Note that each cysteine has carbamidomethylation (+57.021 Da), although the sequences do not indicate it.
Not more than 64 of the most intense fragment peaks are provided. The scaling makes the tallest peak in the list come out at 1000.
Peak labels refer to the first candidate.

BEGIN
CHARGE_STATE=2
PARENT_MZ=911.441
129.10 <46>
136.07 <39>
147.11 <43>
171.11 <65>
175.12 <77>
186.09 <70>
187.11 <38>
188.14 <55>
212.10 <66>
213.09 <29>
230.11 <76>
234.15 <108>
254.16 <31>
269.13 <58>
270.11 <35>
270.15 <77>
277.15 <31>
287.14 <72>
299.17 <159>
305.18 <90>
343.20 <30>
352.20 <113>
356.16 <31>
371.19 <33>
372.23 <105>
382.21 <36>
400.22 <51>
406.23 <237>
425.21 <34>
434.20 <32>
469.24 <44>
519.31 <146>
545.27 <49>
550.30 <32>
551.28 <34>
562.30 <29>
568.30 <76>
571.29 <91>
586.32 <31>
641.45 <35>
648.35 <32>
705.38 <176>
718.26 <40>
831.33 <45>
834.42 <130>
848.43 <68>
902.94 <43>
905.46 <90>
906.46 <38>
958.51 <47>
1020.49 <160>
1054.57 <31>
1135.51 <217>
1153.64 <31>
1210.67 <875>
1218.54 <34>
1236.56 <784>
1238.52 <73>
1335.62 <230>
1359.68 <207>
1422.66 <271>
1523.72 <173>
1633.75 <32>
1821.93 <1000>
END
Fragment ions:
m/z 147.11: y1
m/z 234.15: y2
m/z 305.18: y3
m/z 406.23: y4
m/z 519.31: y5
m/z 648.35: y6
m/z 705.38: y7
m/z 834.42: y8
m/z 905.46: y9
m/z 1020.49: y10
m/z 1135.51: y11
m/z 1236.56: y12
m/z 1335.62: y13
m/z 1422.66: y14
m/z 1523.72: y15
m/z 171.11: b2
m/z 299.17: b3
m/z 400.22: b4
m/z 586.32: b6
m/z 129.10: y1-H2O
m/z 1218.54: y12-H2O
m/z 1633.75: y16-H2O
m/z 382.21: b4-H2O
m/z 469.24: b5-H2O
m/z 372.23: a4
m/z 186.09: int. GQ
m/z 187.11: int. SV
m/z 212.10: int. QT-H2O
m/z 230.11: int. QT
m/z 269.13: int. GQT-H2O
m/z 287.14: int. GQT
Candidate peptides:
* LGQTSVTDDAEGEITASK (near certain)
Modifications: none
Elemental formula: C74H124N20O33
Monoisotopic mass: 1820.8640 Da
Cleavages seen: 16 of 17
Protein match: tRNA pseudouridine synthase B (truB, A0ABY3YX29)
Protein's organism: Streptomyces rimosus
Precursor neutral mass: 1820.867 Da
Order not fixed by the main ion series: L1-G2

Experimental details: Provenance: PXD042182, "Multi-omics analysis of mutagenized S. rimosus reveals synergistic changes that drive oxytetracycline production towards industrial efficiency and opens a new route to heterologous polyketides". Sample species: Streptomyces rimosus subsp. rimosus. Conditions of this sample: material: cells. Digestion was done with trypsin. What were the spectra measured on? Q Exactive HF. Fragments with a clear isotope pattern were recalculated as singly charged ions.